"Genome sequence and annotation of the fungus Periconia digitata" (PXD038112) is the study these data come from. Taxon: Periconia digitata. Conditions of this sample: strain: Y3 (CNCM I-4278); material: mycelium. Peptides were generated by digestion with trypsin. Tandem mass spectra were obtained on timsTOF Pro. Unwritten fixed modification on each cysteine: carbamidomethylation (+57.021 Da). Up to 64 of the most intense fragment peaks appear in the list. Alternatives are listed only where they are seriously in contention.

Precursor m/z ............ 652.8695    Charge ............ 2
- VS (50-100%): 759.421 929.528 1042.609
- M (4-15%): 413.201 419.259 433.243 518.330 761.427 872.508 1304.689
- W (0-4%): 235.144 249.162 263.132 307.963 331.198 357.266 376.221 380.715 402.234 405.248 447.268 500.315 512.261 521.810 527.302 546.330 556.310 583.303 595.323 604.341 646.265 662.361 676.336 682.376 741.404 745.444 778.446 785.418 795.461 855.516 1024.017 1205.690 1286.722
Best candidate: VYIGLPSDLVTK
Match confidence: very strong
Theoretical neutral mass: 1303.7388 Da
Precursor mass error: -11.0 ppm
Intensity explained: 82%
Bond coverage: 6 of 11
From protein: Pyruvate decarboxylase (PDIGIT_LOCUS11556, A0A9W4UQC2)
Species: Periconia digitata
Measured neutral mass: 1303.724 Da
Termini: one end was not made by the enzyme
Fragment assignments: 662.36 -> y6; 759.42 -> y7 +P; 872.51 -> y8 +L; 929.53 -> y9 +G; 1042.61 -> y10 +I; 521.81 -> y10^2; 1205.69 -> y11 +Y; 376.22 -> b3 +VYI; 433.24 -> b4 +G; 546.33 -> b5 +L; 741.40 -> y7-H2O; 235.14 -> a2; 405.25 -> a4; 518.33 -> a5; 413.20 -> LPSD internal